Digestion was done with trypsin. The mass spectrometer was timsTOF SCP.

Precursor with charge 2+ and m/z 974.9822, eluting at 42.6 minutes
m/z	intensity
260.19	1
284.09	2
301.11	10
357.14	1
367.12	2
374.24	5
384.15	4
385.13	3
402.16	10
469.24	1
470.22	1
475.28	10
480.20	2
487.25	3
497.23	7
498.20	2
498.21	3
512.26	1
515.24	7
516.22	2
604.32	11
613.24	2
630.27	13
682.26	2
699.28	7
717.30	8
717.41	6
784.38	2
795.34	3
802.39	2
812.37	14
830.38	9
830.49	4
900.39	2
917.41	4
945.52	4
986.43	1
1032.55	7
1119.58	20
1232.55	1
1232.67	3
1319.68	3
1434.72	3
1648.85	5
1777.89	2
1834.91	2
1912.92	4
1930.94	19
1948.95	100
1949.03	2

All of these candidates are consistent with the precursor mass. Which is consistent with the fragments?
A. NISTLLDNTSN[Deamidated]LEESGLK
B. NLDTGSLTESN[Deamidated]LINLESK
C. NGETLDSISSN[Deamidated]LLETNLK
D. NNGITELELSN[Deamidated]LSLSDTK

Candidate C. The b and y ions that match come to 2 for A, 2 for B, 23 for C and 1 for D.

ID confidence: secure, 99%
Annotation:
ion	m/z
y2	260.19
b3-NH3	284.09
b3	301.11
y3	374.24
b4-H2O	384.15
b4-NH3	385.13
b4	402.16
y4	475.28
a5	487.25
b5-H2O	497.23
b5-NH3	498.21
b5	515.24
y5	604.32
b6-NH3	613.24
b6	630.27
b7-H2O	699.28
b7	717.30
y6	717.41
a8	802.39
b8-H2O	812.37
b8	830.38
y7	830.49
b9-NH3	900.39
b9	917.41
y8	945.52
b10-H2O	986.43
y9	1032.55
y10	1119.58
b12	1232.55
y11	1232.67
y12	1319.68
y13	1434.72
y15	1648.85
y16	1777.89
y17	1834.91
p	1948.95